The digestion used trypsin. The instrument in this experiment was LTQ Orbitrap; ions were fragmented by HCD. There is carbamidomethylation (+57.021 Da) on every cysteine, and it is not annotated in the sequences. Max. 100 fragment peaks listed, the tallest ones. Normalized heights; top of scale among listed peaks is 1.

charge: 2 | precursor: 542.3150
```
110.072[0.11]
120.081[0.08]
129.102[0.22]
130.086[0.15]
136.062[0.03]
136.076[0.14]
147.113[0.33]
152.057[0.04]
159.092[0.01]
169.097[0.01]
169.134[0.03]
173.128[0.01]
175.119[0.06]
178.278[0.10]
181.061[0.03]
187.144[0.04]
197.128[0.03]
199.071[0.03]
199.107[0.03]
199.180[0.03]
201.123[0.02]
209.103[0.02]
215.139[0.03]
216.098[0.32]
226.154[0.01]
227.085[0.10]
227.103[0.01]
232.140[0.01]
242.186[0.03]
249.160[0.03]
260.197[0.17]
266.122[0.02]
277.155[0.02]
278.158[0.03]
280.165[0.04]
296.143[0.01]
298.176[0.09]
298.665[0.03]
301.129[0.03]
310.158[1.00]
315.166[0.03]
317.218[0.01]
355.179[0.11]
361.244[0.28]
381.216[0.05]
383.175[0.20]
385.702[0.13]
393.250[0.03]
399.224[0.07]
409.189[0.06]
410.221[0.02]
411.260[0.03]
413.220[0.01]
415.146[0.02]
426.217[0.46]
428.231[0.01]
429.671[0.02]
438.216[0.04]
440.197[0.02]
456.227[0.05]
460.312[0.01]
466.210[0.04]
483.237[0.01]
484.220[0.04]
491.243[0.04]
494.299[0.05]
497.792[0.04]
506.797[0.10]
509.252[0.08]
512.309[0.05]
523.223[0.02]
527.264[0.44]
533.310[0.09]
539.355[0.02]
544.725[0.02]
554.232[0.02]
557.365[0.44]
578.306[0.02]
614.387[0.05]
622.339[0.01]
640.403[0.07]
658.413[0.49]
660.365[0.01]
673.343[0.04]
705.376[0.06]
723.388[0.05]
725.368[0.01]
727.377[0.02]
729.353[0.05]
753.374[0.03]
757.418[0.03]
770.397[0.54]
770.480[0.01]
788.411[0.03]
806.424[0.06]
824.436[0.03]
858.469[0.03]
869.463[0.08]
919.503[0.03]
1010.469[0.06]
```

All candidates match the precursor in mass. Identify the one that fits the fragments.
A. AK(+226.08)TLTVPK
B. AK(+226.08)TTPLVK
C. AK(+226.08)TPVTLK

Candidate C, AK(+226.08)TPVTLK. The number of matched b and y ions is 6 for A, 7 for B and 11 for C.

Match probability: 0.90
Peak identities:
mz,ion
658.413,y6
426.217,b2
527.264,b3
557.365,y5
147.113,y1
361.244,y3
129.102,y1-H2O
260.197,y2
130.086,y1-NH3
506.797,y7(2+)
298.176,int(TPV)
533.310,precursor-H2O(2+)
509.252,b3-H2O
640.403,y6-H2O
399.224,int(TPVT)
705.376,b5-H2O
409.189,b2-NH3
806.424,b6-H2O
723.388,b5
456.227,int(K(+226.08)T)
497.792,y7-H2O(2+)
187.144,int(TL-CO)
280.165,int(TPV-H2O)
438.216,int(K(+226.08)T-H2O)
824.436,b6
919.503,b7-H2O
411.260,int(PVTL)
242.186,y2-H2O
197.128,int(PV)
169.134,int(PV-CO)
215.139,int(TL)
199.107,int(TP)
539.355,y5-H2O
201.123,int(VT)
460.312,y4
173.128,int(VT-CO)
428.231,int(K(+226.08)T-CO)